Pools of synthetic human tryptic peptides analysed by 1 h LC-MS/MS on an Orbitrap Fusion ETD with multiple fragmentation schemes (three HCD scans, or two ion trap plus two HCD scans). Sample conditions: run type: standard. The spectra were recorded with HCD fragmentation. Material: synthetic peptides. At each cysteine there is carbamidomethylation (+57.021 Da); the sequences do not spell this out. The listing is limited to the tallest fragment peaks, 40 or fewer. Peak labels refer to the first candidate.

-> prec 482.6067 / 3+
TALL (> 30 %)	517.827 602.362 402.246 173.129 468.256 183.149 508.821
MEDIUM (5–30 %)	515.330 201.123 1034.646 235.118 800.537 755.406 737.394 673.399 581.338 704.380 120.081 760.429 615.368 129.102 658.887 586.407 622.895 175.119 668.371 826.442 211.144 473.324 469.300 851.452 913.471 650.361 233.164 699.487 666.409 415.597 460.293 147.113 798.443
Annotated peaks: 175.119 [y1+] | 402.246 [y3+] | 515.330 [y4+] | 602.362 [y5+] | 673.399 [y6+] | 760.429 [y7+] | 615.368 [y11++] | 658.887 [y12++] | 468.256 [b4-H2O+] | 581.338 [b5-H2O+] | 668.371 [b6-H2O+] | 755.406 [b7-H2O+] | 826.442 [b8-H2O+] | 913.471 [b9-H2O+]
Interpretation: ESLRLSSASLNIR 99%
PTMs: none; Formula: C60H108N20O21; Monoisotopic mass: 1444.7998 Da; Share of listed intensity explained: 40%; Backbone bonds with an ion: 8 of 12
Likely interfering peptide: LSPIPHTLLGIRK [z=3] - 147.113 [y1+] | 201.123 [b2+] | 586.407 [y5+] | 699.487 [y6+] | 800.537 [y7+] | 1034.646 [y9+]